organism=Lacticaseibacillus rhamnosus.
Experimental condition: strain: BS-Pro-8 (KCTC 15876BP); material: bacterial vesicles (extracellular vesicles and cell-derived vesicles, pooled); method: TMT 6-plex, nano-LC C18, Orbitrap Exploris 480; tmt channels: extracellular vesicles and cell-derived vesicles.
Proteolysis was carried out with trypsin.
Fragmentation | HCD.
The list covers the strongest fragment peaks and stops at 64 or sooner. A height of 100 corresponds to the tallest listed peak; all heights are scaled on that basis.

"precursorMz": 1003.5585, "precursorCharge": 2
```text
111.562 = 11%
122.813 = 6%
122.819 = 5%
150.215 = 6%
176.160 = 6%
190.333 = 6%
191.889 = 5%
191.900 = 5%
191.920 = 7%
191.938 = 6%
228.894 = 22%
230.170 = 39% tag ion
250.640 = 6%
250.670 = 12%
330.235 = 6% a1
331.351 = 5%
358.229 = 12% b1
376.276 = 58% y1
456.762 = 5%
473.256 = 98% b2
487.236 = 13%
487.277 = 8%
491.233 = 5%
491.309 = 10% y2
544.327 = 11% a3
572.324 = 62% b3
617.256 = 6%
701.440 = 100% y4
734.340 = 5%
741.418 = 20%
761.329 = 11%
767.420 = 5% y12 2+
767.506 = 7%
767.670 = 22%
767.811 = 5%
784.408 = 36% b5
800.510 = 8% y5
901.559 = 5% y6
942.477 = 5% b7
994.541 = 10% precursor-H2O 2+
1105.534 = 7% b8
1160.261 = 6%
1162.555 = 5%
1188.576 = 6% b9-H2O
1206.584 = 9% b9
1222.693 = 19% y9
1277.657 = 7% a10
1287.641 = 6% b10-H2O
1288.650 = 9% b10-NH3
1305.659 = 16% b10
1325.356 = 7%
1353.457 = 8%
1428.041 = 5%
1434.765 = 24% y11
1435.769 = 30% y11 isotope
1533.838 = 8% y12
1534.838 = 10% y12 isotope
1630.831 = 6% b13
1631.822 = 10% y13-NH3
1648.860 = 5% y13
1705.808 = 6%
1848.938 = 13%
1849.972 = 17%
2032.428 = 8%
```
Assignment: [+229.1629]-QDVPDGTYTVPLDK[+229.1629]
Match confidence: high
Alternatives: none in contention
Modifications: a TMT 6/10/11-plex tag on the N-terminus and a TMT 6/10/11-plex tag on K14 | Formula: C84[13C]8H146N18[15N]2O29 | Precursor mass error: +12.5 ppm | Share of listed intensity explained: 69% | Bond coverage: 10 of 13 | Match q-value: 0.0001 | Measured neutral mass: 2005.102 Da